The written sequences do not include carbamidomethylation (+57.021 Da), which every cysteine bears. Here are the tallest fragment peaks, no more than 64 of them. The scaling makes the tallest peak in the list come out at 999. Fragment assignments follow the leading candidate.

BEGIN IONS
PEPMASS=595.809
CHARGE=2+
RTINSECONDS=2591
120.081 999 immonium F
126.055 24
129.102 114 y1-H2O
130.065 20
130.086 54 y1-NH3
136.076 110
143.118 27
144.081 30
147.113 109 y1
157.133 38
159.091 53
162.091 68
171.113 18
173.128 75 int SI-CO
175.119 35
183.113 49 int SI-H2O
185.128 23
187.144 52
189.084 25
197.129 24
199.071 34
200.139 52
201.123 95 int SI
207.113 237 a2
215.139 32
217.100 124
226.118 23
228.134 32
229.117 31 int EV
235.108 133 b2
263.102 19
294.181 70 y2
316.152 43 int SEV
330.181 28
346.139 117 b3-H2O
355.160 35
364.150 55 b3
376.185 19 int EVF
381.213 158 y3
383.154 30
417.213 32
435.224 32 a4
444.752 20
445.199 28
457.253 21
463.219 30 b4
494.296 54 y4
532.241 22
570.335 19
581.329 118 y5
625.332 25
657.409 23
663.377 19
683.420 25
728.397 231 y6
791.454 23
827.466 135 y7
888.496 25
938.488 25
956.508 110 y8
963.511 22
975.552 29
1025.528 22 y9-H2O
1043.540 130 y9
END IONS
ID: FSEVFSISFK (0.99)
Matched intensity: 71%
Backbone bonds with an ion: 9 of 9
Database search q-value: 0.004

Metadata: The peptides come from proteins digested with trypsin. Mass spectrometer: Q Exactive HF. Fragmentation method: HCD.